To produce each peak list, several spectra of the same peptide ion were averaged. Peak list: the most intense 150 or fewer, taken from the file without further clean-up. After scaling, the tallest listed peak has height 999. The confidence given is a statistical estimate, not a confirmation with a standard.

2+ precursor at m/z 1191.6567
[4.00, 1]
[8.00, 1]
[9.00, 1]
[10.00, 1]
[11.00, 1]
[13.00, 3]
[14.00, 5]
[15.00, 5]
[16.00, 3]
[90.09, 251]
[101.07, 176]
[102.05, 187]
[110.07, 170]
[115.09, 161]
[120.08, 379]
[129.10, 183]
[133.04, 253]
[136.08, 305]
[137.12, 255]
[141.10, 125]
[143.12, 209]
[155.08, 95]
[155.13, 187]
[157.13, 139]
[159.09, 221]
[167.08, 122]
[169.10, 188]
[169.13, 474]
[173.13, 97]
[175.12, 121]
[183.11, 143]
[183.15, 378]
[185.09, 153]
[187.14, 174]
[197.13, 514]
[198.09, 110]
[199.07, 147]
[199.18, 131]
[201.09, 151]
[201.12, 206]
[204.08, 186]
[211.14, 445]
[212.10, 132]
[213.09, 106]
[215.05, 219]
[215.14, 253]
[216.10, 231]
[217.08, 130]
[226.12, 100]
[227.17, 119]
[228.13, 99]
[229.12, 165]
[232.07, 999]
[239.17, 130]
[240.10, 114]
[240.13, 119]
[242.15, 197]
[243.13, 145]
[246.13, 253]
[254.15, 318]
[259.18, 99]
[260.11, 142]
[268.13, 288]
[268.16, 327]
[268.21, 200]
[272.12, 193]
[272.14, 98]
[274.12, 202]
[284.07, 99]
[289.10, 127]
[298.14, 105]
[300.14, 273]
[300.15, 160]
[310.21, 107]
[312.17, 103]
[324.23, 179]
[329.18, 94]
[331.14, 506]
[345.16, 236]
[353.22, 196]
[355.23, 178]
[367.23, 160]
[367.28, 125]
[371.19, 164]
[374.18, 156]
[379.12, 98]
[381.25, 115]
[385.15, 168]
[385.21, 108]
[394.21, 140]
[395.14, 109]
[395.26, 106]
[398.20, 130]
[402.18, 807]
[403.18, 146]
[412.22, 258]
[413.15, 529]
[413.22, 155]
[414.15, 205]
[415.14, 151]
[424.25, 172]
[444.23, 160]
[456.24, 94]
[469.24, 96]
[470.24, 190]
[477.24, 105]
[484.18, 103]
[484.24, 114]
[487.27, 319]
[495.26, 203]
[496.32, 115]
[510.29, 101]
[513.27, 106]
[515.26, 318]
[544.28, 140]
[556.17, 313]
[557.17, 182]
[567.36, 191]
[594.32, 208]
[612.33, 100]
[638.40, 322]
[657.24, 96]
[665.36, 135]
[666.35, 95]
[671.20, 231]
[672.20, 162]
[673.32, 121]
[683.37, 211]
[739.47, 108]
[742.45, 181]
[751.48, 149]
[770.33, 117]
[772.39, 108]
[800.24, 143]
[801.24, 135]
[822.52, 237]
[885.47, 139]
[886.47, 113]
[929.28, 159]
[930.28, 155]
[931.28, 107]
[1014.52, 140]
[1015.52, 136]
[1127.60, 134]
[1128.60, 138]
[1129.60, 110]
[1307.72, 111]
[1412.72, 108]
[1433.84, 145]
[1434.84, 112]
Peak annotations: 232.07 is b2 +AC[Carbamidomethyl], 345.16 is b3 +I, 402.18 is b4 +G, 515.26 is b5 +I, 1412.72 is b13, 129.10 is y1-H2O, 204.08 is a2, 374.18 is a4, 487.27 is a5, 133.04 is C(cam) immonium, 403.18 is b4 13C
Best hit: AC[Carbamidomethyl]IGIIT[Carbamidomethyl]NPVNTTVAIAAE[Carbamidomethyl]VLK
ID confidence: toss-up

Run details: The analysed material came from Escherichia coli. Fragmentation technique: HCD.